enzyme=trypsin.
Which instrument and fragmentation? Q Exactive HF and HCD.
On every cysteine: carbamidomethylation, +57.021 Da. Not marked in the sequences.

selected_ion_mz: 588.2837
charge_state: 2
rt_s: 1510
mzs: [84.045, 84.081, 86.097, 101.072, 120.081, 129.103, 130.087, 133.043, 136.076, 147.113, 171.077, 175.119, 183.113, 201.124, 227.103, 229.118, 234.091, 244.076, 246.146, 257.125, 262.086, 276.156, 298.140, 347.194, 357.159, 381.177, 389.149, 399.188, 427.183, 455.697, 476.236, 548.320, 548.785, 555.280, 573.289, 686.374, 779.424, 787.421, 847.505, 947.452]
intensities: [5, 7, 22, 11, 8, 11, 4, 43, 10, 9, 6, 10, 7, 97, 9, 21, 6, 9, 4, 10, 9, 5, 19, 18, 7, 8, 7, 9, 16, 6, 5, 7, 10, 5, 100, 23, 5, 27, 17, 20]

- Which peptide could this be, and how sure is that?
  DLCTLPEAEK (confidence 0.99)

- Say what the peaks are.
  147.113,y1
276.156,y2
347.194,y3
476.236,y4
573.289,y5
686.374,y6
787.421,y7
947.452,y8
229.118,b2
389.149,b3
129.103,y1-H2O
130.087,y1-NH3
555.280,y5-H2O
201.124,a2
227.103,internal PE
234.091,internal CT-CO
244.076,internal CT-H2O
262.086,internal CT
298.140,internal PEA
427.183,internal PEAE
84.045,imm. E-H2O
84.081,imm. K-NH3
86.097,imm. L/I
133.043,imm. C(cam)

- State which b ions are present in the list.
  b2 and b3.